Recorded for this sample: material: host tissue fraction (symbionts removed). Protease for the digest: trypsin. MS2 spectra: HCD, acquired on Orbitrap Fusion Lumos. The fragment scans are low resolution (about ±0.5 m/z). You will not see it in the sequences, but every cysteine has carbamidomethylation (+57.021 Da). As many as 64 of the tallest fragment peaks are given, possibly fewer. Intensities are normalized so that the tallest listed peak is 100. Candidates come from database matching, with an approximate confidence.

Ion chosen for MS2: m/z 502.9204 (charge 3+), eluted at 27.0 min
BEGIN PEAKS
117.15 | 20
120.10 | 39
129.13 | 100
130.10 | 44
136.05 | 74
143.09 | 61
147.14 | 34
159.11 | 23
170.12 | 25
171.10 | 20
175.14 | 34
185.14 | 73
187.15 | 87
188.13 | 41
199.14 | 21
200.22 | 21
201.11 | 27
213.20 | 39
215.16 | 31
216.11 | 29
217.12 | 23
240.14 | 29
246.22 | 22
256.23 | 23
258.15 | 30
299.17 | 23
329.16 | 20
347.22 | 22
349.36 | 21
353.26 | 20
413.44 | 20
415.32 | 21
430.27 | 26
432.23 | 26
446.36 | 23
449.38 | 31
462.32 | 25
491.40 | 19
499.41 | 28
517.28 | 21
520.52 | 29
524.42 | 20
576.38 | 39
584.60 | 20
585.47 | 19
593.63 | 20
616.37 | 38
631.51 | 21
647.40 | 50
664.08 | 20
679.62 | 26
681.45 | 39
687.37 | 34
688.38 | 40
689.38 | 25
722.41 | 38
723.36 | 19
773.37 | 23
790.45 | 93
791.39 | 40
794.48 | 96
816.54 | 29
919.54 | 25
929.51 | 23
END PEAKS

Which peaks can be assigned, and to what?
y1 +K	147.14
y4 +DAE	462.32
y5 +N	576.38
y7 +TL	790.45
y8 +E	919.54
y9^2+ +K	524.42
y11^2+ +TL	631.51
y12^2+ +N	688.38
b2 +MN	246.22
b11^2+	616.37
y1-H2O	129.13
a4	432.23
b3-H2O or y3-H2O	329.16
y3 or b3	347.22
y7 iso1	791.39

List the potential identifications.
* MNTLKETLNDAEK, 0.99

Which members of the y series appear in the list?
y1, y4, y5, y7, y8, y9, y11 and y12.